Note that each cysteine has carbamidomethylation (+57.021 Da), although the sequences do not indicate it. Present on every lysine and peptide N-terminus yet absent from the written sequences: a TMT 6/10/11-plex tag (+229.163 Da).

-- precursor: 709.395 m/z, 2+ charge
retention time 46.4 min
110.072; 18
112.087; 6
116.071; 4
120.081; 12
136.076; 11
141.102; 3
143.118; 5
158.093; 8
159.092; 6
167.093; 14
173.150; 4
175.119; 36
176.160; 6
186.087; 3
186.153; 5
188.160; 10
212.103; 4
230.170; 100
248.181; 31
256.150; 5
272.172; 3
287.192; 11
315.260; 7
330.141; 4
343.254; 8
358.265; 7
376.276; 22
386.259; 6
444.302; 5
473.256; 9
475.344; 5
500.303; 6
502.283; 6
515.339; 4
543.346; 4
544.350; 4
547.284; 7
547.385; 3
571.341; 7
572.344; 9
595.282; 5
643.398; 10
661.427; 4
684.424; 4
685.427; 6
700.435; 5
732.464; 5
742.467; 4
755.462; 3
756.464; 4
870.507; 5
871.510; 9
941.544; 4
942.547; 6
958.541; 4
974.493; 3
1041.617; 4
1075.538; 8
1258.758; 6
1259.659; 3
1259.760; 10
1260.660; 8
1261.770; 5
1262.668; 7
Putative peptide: LTAQVESLGDR, 0.99
Modifications: only the fixed ones; Theoretical neutral mass: 1416.7775 Da; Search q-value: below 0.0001; Protein match: DNA protection during starvation protein (dps, Q55024); Precursor neutral mass: 1416.775 Da
Explained peaks: 112.087 = Imm-R-17, 158.093 = y1-17, 175.119 = y1, 230.170 = intact tag, 315.260 = a1, 330.141 = y3-17, 343.254 = b1, 444.302 = b2, 515.339 = b3, 547.284 = y5, 643.398 = b4, 742.467 = b5, 871.510 = b6, 958.541 = b7, 974.493 = y9, 1075.538 = y10
Probable second peptide in the scan: GVNALANAVK/2 at m/z 707.94, with 376.276 = y1, 386.259 = b2, 475.344 = y2, 500.303 = b3, 571.341 = b4, 684.424 = b5, 755.462 = b6

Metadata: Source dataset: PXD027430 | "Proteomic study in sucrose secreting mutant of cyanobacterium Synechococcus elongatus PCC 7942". The biological source of the sample is Synechococcus elongatus PCC 7942 = FACHB-805. The sample: strain: PCC 7942. Proteins were digested with trypsin. The mass spectrometer was Q Exactive HF.